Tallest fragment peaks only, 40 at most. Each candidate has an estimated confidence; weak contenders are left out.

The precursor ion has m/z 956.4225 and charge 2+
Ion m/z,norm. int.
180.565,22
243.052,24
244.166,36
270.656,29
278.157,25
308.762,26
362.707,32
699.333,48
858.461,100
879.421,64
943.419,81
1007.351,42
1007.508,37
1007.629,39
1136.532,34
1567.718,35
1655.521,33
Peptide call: NETPAAQEQPM(+15.99)PDNEPK
Conf.: strong, 90%
Close rivals: none in contention
Formula: C78H122N22O32S; Theoretical neutral mass: 1910.8316 Da; Bond coverage: 4 of 16; From protein: UBX domain-containing protein 1 (SHP1, P34223); Position in protein: 329-345
What each peak is: [(943.419, "y(8)+"), (879.421, "y(8)-CH4SO+"), (699.333, "y(6)+"), (244.166, "y(2)+"), (1567.718, "y(14)+")]

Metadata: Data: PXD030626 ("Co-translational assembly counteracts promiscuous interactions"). Material from Saccharomyces cerevisiae was analysed. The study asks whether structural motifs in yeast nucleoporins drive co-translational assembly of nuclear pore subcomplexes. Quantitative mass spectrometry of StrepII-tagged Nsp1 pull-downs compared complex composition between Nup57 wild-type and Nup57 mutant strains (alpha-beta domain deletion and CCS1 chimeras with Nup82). Peptides were produced with trypsin as the protease. The instrument in this experiment was Orbitrap Fusion Lumos. Fragment peaks have been charge-reduced to 1+ wherever their charge could be determined.